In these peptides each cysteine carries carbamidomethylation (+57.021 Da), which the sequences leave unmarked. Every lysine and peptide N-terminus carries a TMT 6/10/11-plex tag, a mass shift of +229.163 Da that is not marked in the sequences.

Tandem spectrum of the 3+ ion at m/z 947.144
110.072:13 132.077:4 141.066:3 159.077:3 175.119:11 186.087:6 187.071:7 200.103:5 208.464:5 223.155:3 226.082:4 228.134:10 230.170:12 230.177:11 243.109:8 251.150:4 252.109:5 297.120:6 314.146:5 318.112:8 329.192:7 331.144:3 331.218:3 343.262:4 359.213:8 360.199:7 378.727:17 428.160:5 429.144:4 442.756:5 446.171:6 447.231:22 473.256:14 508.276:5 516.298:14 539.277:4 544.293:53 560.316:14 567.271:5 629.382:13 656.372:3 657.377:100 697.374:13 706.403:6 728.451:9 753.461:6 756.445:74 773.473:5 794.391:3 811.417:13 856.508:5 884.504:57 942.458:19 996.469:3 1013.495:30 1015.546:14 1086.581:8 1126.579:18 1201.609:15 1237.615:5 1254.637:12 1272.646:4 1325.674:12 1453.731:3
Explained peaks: 175.119 = y1 +R, 360.199 = y3 +GQ, 447.231 = y4 +S, 560.316 = y5 +L, 697.374 = y6 +H, 811.417 = y7 +N, 942.458 = y8 +M, 1013.495 = y9 +A, 1126.579 = y10 +L, 1254.637 = y11 +Q, 1325.674 = y12 +A, 1453.731 = y13 +Q, 359.213 = b1 +E, 473.256 = b2 +N, 544.293 = b3 +A, 657.377 = b4 +L, 756.445 = b5 +V, 884.504 = b6 +Q, 1015.546 = b7 +M, 1086.581 = b8 +A, 1201.609 = b9 +D, 1272.646 = b10 +A, 794.391 = y7-NH3, 996.469 = y9-NH3, 1237.615 = y11-NH3, 331.218 = a1, 516.298 = a3, 629.382 = a4, 728.451 = a5, 856.508 = a6, 159.077 = internal AD-CO, 186.087 = internal NA, 187.071 = internal AD, 200.103 = internal QA, 223.155 = internal HL-CO, 228.134 = internal VQ, 243.109 = internal NQ, 251.150 = internal HL, 252.109 = internal NH, 314.146 = internal ANQ, 318.112 = internal MAD, 331.144 = internal QMA, 446.171 = internal QMAD, 110.072 = H immonium, 230.170 = cleaved tag
Sequence: ENALVQMADANQAQLAMNHLSGQR, 99%
Modified residues: only the fixed ones
Theoretical neutral mass: 2838.4068 Da
Intensity explained: 86%
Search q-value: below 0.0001
From protein: Polypyrimidine tract-binding protein 3 (PTBP3, O95758)
Position in protein: 396-419
Protein's organism: Homo sapiens
Observed mass: 2838.410 Da
Order taken from the database: G22-Q23

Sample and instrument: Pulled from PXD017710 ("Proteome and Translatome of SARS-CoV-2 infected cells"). Organism of origin: Homo sapiens. Sample conditions: run type: fraction series; material: cells; fraction: 7. The proteins were cleaved with trypsin. Peptides were fragmented with HCD and the spectra were recorded on Q Exactive HF.